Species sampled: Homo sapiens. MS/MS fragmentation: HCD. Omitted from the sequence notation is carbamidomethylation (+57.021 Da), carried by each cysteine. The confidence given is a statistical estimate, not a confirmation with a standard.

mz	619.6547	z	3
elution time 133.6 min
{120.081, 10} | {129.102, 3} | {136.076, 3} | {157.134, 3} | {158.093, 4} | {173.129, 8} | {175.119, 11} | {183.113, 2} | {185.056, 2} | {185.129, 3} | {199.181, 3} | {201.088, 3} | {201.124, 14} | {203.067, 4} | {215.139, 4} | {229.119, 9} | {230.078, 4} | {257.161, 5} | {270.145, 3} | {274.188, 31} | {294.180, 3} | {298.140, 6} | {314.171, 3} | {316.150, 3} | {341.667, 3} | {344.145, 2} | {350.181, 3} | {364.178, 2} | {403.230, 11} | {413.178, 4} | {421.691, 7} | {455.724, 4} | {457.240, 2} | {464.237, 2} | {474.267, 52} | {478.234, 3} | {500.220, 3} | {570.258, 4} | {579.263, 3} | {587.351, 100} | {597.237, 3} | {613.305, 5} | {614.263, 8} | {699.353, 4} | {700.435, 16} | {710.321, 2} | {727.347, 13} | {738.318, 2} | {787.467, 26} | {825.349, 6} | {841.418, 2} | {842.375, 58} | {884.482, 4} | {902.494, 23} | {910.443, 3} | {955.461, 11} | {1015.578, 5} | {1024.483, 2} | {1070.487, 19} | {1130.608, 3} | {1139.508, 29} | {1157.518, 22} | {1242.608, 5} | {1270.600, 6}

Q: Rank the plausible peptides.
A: DNNRNLDLDSIIAEVR
Confidence: 0.99

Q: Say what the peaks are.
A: {"157.13": "int IA-CO", "158.09": "y(1)-NH3", "173.13": "int SI-CO", "175.12": "y(1)", "183.11": "int SI-H2O", "185.06": "int DS-H2O", "185.13": "int IA", "201.09": "int AE", "201.12": "int SI", "203.07": "int DS", "229.12": "int LD", "230.08": "b(2)", "257.16": "y(2)-NH3", "274.19": "y(2)", "294.18": "y(5) 2+", "298.14": "int LDS-H2O", "314.17": "int IAE", "316.15": "int LDS", "344.15": "int DLD", "364.18": "b(6) 2+", "403.23": "y(3)", "413.18": "b(7)-NH3 2+", "421.69": "b(7) 2+", "457.24": "y(4)-NH3", "474.27": "y(4)", "478.23": "b(8) 2+", "500.22": "b(4)", "570.26": "b(10)-H2O 2+", "579.26": "b(10) 2+", "587.35": "y(5)", "597.24": "b(5)-NH3", "614.26": "b(5)", "699.35": "a(6)", "700.44": "y(6)", "710.32": "b(6)-NH3", "727.35": "b(6)", "787.47": "y(7)", "825.35": "b(7)-NH3", "842.38": "b(7)", "884.48": "y(8)-H2O", "902.49": "y(8)", "955.46": "b(8)", "1015.58": "y(9)", "1070.49": "b(9)", "1130.61": "y(10)", "1139.51": "b(10)-H2O", "1157.52": "b(10)", "1242.61": "a(11)", "1270.60": "b(11)"}

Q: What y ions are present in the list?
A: y1, y2, y3, y4, y5, y6, y7, y8, y9 and y10.

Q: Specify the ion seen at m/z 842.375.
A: m/z 842.375, ion b(7), the first 7 residues (DNNRNLD), charge 1+.

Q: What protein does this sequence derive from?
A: Keratin, type II cytoskeletal 73 (KRT73, Q86Y46), residues 292 to 307 (other genes whose proteins hold it: 1).

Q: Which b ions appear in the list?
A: b2, b4, b5, b6, b7, b8, b9, b10 and b11.